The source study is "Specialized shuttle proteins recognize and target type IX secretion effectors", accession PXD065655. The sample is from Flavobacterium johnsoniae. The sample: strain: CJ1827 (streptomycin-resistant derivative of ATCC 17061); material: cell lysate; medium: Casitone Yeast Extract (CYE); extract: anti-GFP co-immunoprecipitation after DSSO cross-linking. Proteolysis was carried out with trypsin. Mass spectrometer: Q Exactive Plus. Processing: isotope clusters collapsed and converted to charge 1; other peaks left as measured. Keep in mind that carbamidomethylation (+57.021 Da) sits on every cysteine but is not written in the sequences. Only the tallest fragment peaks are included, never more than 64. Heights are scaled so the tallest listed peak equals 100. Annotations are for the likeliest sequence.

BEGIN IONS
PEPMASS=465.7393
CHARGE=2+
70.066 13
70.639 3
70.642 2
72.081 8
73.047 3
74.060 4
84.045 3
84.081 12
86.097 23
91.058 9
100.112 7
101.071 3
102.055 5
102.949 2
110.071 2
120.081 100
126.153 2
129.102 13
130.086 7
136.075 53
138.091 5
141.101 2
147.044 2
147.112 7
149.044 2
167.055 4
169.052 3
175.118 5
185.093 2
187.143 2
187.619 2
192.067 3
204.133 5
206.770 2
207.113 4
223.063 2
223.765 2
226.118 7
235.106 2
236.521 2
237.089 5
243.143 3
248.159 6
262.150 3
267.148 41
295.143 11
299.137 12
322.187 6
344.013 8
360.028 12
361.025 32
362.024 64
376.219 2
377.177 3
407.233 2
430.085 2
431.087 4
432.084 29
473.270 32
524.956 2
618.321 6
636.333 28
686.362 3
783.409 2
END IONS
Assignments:
70.066	P immonium
74.060	T immonium
84.045	Q-NH3 immonium
84.081	K-NH3 immonium
101.071	Q immonium
120.081	F immonium
129.102	y1-H2O
130.086	y1-NH3
136.075	Y immonium
147.112	y1
226.118	internal PQ
248.159	y2
267.148	a2
295.143	b2
376.219	y3
473.270	y4
618.321	y5-H2O
636.333	y5
First choice: FFYPQTK
Confidence in the match: 99%
Mods: none | Formula: C47H63N9O11 | Theoretical neutral mass: 929.4647 Da | Matched intensity: 53% | Backbone bonds with an ion: 5 of 6 | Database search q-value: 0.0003 | Species: Flavobacterium johnsoniae | Residues whose order the peaks leave open: none